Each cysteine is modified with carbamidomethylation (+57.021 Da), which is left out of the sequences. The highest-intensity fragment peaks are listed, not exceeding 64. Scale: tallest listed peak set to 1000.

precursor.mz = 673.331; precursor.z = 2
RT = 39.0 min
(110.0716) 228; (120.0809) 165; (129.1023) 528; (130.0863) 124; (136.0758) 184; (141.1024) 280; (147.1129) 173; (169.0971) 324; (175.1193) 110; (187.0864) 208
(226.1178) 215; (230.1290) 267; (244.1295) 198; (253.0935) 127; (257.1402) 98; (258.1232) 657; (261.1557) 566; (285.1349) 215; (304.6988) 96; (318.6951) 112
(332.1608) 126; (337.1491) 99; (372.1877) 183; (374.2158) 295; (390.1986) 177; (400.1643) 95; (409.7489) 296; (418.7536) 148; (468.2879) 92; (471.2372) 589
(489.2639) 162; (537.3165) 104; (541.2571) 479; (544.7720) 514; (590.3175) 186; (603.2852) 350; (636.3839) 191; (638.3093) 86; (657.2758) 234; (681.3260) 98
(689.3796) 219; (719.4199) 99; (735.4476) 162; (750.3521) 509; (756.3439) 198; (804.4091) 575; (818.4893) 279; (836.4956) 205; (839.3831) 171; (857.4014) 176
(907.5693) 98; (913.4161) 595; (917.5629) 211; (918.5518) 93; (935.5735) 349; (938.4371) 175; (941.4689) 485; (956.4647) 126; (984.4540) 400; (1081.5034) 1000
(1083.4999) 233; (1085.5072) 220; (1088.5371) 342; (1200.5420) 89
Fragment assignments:
m/z 147.1129: y1 +K
m/z 261.1557: y2 +N
m/z 390.1986: y3 +E
m/z 489.2639: y4 +V
m/z 590.3175: y5 +T
m/z 689.3796: y6 +V
m/z 804.4091: y7 +D
m/z 941.4689: y8 +H
m/z 471.2372: y8^2
m/z 1088.5371: y9 +F
m/z 544.7720: y9^2
m/z 258.1232: b2 +AW
m/z 657.2758: b5 +FHD
m/z 756.3439: b6 +V
m/z 857.4014: b7 +T
m/z 956.4647: b8 +V
m/z 1085.5072: b9 +E
m/z 129.1023: y1-18
m/z 130.0863: y1-17
m/z 244.1295: y2-17
m/z 372.1877: y3-18
m/z 839.3831: b7-18
m/z 230.1290: a2
m/z 253.0935: int. HD
m/z 257.1402: int. FH-28
m/z 285.1349: int. FH
m/z 400.1643: int. FHD
m/z 110.0716: imm. H
m/z 120.0809: imm. F
Proposed peptide: AWFHDVTVENK [0.99]
PTMs: none
Chemical formula: C62H88N16O18
Bonds covered: 9 of 10
Protein: Gamma-aminobutyric acid receptor subunit delta (GABRD, O14764)
Location: 132-142
Organism: Homo sapiens
Order taken from the database: A1-W2

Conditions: Sample: Homo sapiens. Peptides were fragmented with HCD.